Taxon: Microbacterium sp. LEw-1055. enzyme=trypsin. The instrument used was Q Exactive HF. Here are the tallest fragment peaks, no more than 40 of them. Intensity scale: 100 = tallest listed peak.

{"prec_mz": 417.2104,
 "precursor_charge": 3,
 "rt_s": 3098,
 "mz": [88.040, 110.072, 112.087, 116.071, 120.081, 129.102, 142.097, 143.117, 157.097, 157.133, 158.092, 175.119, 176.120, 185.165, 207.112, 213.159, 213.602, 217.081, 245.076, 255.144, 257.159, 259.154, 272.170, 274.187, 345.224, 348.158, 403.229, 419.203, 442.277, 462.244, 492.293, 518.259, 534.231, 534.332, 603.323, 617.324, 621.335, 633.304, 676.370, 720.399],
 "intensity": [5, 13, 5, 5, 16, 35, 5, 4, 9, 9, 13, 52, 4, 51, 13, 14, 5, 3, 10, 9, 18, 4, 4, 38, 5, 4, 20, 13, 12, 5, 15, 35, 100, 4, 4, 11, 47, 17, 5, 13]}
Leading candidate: RFDDVVDEVR
Certainty: 99%
Modifications: none | Elemental formula: C53H84N16O19 | Calculated mass: 1248.6099 Da | Bond coverage: 7 of 9 | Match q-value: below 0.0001 | Residues the ladder does not order: R1-D3
Fragment assignments: {"534.231": "b4", "175.119": "y1", "274.187": "y2", "518.259": "y4", "403.229": "y3", "257.159": "y2-17", "633.304": "b5", "120.081": "imm(F)", "158.092": "y1-17", "419.203": "b3", "617.324": "y5", "245.076": "int(DE)", "88.040": "imm(D)", "112.087": "imm(R-17)", "176.120": "y1 isotope", "217.081": "int(DE-28)"}
Further peaks fit a co-eluting peptide: IVEFAVR/2 at m/z 417.25, with b2 213.159, y3 345.224, y4 492.293, y5 621.335, y6 720.399